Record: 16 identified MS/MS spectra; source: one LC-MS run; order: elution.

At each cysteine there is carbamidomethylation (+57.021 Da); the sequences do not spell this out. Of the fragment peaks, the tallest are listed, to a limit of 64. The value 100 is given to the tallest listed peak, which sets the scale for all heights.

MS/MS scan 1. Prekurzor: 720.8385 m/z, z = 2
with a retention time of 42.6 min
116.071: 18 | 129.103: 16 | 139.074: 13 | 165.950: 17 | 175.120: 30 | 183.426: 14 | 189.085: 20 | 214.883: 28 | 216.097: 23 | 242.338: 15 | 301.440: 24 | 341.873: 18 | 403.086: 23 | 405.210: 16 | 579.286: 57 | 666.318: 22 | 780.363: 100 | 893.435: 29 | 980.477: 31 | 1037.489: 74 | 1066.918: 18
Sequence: STSQGSINSPGYSR
Estimated confidence: 99%
Precursor mass error: -1.1 ppm
Ions assigned:
  175.120 y1
  189.085 b2
  216.097 SQ internal
  579.286 y5
  666.318 y6
  780.363 y7
  893.435 y8
  980.477 y9
  1037.489 y10

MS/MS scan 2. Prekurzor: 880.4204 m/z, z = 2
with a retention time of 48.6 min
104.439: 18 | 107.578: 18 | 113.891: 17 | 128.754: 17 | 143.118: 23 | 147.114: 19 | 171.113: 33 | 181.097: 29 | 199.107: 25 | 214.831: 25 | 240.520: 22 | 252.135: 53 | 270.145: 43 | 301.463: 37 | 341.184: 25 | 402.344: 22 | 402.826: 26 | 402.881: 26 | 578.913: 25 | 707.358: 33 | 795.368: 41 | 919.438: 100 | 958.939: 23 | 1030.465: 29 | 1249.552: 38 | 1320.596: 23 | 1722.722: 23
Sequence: AVPTAASDQPDSAATTEK
Estimated confidence: 90%
Precursor mass error: -0.5 ppm
Ions assigned:
  143.118 a2
  147.114 y1
  171.113 b2
  181.097 PT-H2O internal
  199.107 PT internal
  252.135 PTA-H2O internal
  270.145 PTA internal
  341.184 PTAA internal
  707.358 y7
  795.368 y16++
  919.438 y9
  1030.465 y10-NH3
  1249.552 y12
  1320.596 y13

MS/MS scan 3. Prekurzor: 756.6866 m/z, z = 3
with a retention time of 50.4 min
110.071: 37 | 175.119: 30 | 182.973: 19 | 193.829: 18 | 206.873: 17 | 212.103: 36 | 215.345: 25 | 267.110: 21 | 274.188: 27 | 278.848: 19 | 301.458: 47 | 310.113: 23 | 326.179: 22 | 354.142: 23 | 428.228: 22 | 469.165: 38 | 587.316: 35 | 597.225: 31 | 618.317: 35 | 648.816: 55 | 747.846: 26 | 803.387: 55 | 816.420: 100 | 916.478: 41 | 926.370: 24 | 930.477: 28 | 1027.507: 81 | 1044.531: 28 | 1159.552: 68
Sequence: EHASIDAQSGSGTPNPTTSASPR
Estimated confidence: 90%
Precursor mass error: -1.5 ppm
Ions assigned:
  110.071 imm. H
  175.119 y1
  267.110 b2
  618.317 y6
  816.420 y8
  930.477 y9
  1027.507 y10

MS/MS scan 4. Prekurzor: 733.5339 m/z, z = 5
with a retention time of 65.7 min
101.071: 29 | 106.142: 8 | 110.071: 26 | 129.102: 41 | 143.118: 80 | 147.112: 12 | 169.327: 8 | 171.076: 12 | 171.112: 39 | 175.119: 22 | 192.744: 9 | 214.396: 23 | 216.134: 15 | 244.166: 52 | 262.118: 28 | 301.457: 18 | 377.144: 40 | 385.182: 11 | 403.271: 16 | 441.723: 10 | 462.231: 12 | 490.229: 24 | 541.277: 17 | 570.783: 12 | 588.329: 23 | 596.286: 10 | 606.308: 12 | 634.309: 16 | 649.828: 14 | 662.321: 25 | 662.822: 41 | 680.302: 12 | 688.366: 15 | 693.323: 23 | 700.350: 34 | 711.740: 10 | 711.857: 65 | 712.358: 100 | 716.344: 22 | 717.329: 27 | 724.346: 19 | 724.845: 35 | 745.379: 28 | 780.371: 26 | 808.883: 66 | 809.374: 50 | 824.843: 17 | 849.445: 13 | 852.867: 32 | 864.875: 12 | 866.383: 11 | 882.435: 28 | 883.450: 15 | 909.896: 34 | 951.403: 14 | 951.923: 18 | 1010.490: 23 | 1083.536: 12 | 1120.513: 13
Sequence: GLAEGDHGFHVHQFGDNTQGCTSAGPHFNPESKK
Estimated confidence: 90%
Precursor mass error: -0.4 ppm | Protein: Superoxide dismutase [Cu-Zn] (SOD1, P04178)
Ions assigned:
  101.071 imm. Q
  110.071 imm. H
  129.102 y1-H2O
  143.118 a2
  147.112 y1
  171.112 b2
  570.783 y10++
  588.329 y5
  606.308 y11++
  649.828 y12++
  680.302 b7
  693.323 b13++
  700.350 y13++
  780.371 y14++
  808.883 y15++
  849.445 y7
  852.867 b16++
  866.383 b9-H2O
  909.896 b17++
  951.403 b18-H2O++
  951.923 b18-NH3++
  1120.513 b11

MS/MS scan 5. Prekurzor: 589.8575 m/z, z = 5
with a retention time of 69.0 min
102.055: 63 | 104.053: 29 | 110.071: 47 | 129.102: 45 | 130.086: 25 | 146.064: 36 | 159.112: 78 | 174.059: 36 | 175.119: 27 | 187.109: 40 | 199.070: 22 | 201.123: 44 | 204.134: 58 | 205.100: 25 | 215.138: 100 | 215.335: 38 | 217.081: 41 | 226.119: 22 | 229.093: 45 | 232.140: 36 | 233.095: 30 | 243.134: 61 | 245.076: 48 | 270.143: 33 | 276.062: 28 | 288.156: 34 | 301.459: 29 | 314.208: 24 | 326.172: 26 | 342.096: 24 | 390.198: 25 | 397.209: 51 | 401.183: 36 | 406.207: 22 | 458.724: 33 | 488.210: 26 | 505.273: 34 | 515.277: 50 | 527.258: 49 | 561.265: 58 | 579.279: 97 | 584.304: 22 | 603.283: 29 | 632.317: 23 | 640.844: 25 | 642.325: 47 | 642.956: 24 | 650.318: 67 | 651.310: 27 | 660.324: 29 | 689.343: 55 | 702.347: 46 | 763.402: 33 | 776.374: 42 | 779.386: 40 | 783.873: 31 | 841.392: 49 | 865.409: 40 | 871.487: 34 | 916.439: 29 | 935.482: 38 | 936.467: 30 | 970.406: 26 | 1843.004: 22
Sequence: SVTMIEDDEDEDGDDLLHHHHVSGSR
Estimated confidence: 90%
Precursor mass error: -0.6 ppm
Ions assigned:
  102.055 imm. E
  104.053 imm. M
  110.071 imm. H
  159.112 a2
  175.119 y1
  187.109 b2
  270.143 b3-H2O
  288.156 b3
  390.198 y7++
  401.183 b4-H2O
  406.207 y4
  458.724 y8++
  505.273 y5
  527.258 y9++
  561.265 y15+++
  642.325 y6
  689.343 y12-NH3++
  779.386 y7
  783.873 y14++
  841.392 y15++
  916.439 y8

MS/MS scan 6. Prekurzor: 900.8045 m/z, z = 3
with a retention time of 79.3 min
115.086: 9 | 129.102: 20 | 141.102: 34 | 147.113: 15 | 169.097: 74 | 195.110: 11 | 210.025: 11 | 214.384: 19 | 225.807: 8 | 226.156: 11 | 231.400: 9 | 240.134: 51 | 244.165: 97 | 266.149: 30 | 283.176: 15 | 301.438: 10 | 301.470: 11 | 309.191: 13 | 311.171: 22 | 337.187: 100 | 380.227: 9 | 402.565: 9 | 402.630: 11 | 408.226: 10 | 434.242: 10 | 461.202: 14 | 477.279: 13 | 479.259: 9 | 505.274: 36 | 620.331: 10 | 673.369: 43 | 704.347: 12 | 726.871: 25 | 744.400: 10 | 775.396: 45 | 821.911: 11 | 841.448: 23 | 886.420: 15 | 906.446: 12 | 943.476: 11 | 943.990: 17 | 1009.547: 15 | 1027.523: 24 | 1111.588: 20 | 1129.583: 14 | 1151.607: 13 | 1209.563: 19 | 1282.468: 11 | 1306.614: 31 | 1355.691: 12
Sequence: AAPAPAPAPAPAPAPPPEPAKEPTFDPK
Estimated confidence: 90%
Precursor mass error: -1.6 ppm
Ions assigned:
  115.086 a2
  129.102 y1-H2O
  147.113 y1
  226.156 y2-H2O
  240.134 b3
  244.165 y2
  266.149 PAP internal
  283.176 a4
  311.171 b4
  337.187 APAP internal
  380.227 a5
  408.226 b5
  434.242 PAPAP internal
  461.202 PTFD internal
  479.259 b6
  505.274 PAPAPA internal
  726.871 y13++
  744.400 b9
  775.396 y14++
  943.476 y18++
  1027.523 y20++
  1111.588 y22++
  1129.583 y10
  1151.607 b14
  1355.691 y12

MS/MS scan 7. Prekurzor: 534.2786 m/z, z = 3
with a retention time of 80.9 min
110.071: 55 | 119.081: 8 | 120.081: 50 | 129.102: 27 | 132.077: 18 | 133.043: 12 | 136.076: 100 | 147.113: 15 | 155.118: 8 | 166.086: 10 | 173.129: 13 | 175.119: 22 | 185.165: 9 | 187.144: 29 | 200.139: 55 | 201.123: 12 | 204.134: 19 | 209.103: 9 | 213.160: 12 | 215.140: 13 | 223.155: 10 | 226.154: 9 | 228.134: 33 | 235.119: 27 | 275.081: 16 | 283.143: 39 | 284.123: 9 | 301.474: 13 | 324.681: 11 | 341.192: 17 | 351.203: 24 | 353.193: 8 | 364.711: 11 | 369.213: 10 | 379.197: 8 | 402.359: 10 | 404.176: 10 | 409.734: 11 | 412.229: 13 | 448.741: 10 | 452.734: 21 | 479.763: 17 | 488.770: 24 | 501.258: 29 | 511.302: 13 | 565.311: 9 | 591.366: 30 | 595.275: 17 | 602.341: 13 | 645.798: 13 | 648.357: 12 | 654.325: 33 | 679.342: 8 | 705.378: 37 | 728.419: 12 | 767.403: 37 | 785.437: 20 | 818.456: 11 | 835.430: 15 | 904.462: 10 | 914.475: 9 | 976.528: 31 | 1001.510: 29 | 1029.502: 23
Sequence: NCVILPHIGSATYR
Estimated confidence: 90%
Precursor mass error: -3.2 ppm
Ions assigned:
  110.071 imm. H
  133.043 imm. C(cam)
  136.076 imm. Y
  175.119 y1
  275.081 b2
  452.734 y8++
  501.258 y9++
  654.325 y6
  767.403 y7
  904.462 y8
  1001.510 y9

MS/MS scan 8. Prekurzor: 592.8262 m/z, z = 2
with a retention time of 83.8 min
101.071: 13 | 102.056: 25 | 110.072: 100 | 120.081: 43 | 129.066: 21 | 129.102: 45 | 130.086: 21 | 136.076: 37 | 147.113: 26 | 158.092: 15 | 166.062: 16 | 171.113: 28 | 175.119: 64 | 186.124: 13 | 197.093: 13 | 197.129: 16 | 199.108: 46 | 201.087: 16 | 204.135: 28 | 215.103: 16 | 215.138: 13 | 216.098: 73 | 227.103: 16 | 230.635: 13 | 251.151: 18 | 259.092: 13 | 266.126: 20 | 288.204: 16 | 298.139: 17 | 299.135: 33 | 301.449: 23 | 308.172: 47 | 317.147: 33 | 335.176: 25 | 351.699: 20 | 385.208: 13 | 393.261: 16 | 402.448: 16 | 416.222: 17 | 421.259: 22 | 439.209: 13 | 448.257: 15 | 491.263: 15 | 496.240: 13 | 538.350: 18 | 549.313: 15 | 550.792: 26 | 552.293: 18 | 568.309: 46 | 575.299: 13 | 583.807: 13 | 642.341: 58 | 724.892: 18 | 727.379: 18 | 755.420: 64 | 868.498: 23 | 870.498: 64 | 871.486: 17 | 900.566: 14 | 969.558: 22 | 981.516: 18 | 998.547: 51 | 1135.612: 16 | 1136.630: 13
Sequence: TNTLLGHLMGK
Estimated confidence: 99%
Precursor mass error: -0.4 ppm
Ions assigned:
  110.072 imm. H
  129.102 y1-H2O
  130.086 y1-NH3
  147.113 y1
  186.124 y2-H2O
  204.135 y2
  216.098 b2
  299.135 b3-H2O
  308.172 LGH internal
  317.147 b3
  335.176 y3
  421.259 LLGH internal
  448.257 y4
  491.263 b9++
  642.341 y6
  755.420 y7
  868.498 y8
  969.558 y9
  981.516 b9

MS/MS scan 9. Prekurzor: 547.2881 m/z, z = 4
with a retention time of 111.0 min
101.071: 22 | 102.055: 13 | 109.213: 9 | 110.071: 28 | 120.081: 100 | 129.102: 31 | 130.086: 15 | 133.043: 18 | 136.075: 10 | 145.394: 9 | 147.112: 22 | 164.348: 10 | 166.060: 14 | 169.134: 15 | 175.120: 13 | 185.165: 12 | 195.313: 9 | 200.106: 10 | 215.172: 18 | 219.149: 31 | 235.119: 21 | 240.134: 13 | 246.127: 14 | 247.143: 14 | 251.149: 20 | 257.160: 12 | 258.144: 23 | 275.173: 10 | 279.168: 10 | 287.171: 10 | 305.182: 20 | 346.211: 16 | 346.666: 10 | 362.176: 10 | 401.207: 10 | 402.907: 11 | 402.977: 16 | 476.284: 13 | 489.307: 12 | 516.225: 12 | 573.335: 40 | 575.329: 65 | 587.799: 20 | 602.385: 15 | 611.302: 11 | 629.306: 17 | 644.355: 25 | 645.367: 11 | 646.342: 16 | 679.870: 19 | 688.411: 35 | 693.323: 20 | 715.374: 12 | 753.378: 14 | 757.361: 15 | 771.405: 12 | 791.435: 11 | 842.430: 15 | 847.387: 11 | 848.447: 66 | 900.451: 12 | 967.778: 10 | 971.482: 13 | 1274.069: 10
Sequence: KEEELQAALSRLDDEIAQK
Estimated confidence: 99%
Precursor mass error: +0.3 ppm
Ions assigned:
  101.071 imm. Q
  102.055 imm. E
  129.102 y1-H2O
  130.086 y1-NH3
  147.112 y1
  240.134 b2-H2O
  257.160 y2-H2O
  258.144 b2
  275.173 y2
  346.211 y3
  516.225 b4
  587.799 y10++
  611.302 b5-H2O
  629.306 b5
  644.355 y11++
  679.870 y12++
  715.374 y13++
  757.361 b6

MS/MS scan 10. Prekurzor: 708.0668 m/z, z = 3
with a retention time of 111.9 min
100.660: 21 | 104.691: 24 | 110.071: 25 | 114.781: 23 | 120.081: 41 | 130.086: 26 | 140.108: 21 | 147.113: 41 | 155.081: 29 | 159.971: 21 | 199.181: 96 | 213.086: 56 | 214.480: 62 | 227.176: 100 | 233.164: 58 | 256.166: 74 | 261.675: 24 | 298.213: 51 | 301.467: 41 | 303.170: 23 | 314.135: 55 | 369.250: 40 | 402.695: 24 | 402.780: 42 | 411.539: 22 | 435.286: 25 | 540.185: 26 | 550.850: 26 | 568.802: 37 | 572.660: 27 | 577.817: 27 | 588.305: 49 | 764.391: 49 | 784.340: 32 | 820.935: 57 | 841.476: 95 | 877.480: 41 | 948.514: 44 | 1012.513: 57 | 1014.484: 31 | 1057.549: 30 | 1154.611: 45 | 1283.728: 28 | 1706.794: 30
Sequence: LLAALLEDEGGSGRPLLQAAK
Estimated confidence: 90%
Precursor mass error: -0.4 ppm
Ions assigned:
  130.086 y1-NH3
  147.113 y1
  199.181 a2
  227.176 b2
  256.166 LAA internal
  298.213 b3
  369.250 b4
  764.391 y15++
  820.935 y16++
  877.480 y17++
  948.514 y19++

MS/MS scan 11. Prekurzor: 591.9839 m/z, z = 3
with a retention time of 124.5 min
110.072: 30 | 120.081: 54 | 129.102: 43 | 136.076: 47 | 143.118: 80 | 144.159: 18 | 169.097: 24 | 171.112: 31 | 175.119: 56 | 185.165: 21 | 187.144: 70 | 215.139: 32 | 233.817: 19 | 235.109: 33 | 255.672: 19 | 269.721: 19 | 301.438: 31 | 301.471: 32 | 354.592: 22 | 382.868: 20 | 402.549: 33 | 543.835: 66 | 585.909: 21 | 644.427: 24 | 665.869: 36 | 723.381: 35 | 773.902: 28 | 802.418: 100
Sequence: GLGTDEDTIIDIVTRR
Estimated confidence: 90%
Precursor mass error: +1.7 ppm
Ions assigned:
  143.118 a2
  171.112 b2
  175.119 y1
  187.144 TI-CO internal
  215.139 TI internal
  543.835 y9++
  644.427 y5
  665.869 y11++
  723.381 y12++
  773.902 y13++
  802.418 y14++

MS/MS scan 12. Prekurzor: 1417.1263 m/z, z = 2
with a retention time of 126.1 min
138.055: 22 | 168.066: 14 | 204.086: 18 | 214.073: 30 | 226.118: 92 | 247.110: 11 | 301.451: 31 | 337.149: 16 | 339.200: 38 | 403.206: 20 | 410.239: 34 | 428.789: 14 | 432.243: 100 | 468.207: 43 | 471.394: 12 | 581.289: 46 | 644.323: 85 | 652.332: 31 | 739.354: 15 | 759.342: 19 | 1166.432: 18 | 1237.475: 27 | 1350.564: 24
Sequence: [Acetyl]-AEPQLASSGLTDEAALACCSDPDPSTK
Estimated confidence: 90%
Precursor mass error: -1.7 ppm | Protein: Lactoylglutathione lyase (GLO1, A0A0B8RTN5)
Ions assigned:
  226.118 PQ internal
  339.200 PQL internal
  410.239 PQLA internal
  432.243 y4
  468.207 b4
  581.289 b5
  644.323 y6
  652.332 b6
  739.354 b7
  759.342 y7
  1166.432 y10
  1237.475 y11
  1350.564 y12

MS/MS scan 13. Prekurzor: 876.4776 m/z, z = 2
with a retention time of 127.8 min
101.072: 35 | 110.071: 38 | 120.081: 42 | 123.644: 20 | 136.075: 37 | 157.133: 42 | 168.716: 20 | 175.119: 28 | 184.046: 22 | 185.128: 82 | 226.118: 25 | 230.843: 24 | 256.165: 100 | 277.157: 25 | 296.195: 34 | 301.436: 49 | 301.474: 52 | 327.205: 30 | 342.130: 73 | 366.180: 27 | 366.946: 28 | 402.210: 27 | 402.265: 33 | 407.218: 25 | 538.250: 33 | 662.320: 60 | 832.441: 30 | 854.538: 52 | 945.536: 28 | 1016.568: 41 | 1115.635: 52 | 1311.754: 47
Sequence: VPEDPVVALVGTDATLR
Estimated confidence: 90%
Precursor mass error: -3.3 ppm
Ions assigned:
  175.119 y1
  296.195 PVV internal
  342.130 PED internal
  538.250 b5
  832.441 y8
  945.536 y9
  1016.568 y10
  1115.635 y11
  1311.754 y13

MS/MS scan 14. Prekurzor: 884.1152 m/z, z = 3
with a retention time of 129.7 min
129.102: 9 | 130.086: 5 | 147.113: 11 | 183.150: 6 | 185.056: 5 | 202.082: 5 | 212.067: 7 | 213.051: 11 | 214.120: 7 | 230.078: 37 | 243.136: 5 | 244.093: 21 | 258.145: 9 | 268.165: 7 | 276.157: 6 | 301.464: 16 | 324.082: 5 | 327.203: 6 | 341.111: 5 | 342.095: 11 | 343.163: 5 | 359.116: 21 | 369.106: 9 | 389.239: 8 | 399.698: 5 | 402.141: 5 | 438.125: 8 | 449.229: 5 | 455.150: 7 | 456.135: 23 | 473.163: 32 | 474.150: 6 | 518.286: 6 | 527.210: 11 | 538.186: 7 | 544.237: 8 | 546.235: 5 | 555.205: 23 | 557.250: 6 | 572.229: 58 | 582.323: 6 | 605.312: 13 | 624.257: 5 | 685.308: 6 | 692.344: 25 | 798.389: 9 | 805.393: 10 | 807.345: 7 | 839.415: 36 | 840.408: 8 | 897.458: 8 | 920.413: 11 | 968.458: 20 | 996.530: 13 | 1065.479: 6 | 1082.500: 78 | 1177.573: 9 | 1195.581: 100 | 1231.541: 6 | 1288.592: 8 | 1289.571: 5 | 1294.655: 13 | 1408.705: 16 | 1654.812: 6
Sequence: RMPGDIQVVPIGVGPDVDMQELER
Estimated confidence: 90%
Precursor mass error: -0.6 ppm
Ions assigned:
  399.698 b7++
  449.229 b8++
  557.250 b5
  798.389 b7
  805.393 y6
  897.458 b8
  920.413 y7
  996.530 b9
  1231.541 y10
  1288.592 y11
  1654.812 y15
Further peaks fit a co-eluting peptide: DNENVINEFSSELEK, charge 2, m/z 883.90; its peaks: y1 147.113, b2 230.078, y2 276.157, b3 359.116, y3 389.239, b4 473.163, b5 572.229, y5 605.312, y6 692.344, y7 839.415, y8 968.458, y9 1082.500, y10 1195.581, y11 1294.655

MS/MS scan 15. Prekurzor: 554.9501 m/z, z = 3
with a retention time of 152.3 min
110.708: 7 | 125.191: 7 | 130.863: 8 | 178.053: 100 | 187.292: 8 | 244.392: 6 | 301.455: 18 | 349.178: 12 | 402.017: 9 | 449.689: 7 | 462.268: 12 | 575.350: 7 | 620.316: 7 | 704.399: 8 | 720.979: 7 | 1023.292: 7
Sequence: GMGTDEAAIIEILSSR
Estimated confidence: 90%
Precursor mass error: -0.6 ppm
Ions assigned:
  349.178 y3
  462.268 y4
  575.350 y5
  704.399 y6

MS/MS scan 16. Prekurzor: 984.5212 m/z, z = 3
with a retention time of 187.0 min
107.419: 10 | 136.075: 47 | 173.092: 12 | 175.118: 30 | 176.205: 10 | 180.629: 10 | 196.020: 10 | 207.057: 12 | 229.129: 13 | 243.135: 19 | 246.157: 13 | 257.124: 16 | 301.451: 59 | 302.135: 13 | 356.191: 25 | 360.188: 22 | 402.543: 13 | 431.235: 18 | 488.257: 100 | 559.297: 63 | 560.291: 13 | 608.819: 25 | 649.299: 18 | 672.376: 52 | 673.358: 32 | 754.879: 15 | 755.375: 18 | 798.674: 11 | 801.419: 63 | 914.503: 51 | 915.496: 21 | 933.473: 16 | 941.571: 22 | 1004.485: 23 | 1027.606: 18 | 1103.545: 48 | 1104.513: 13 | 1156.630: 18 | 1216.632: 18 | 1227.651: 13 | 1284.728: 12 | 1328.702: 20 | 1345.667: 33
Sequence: GHAASSMGLVLVTSGALTAAEILELAGNAAR
Estimated confidence: 90%
Precursor mass error: -4.3 ppm | Protein: Macro domain-containing protein (A0A8D0V9X6)
Ions assigned:
  173.092 TA internal
  175.118 y1
  229.129 y2-NH3
  243.135 EI internal
  246.157 y2
  257.124 NAA internal
  356.191 LAGN internal
  431.235 y4
  488.257 y5
  559.297 y6
  672.376 y7
  801.419 y8
  914.503 y9
  1156.630 y11

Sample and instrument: The biological material was derived from Sus scrofa domesticus. enzyme=trypsin. For these measurements the instrument was Q Exactive HF and fragmentation was done by HCD.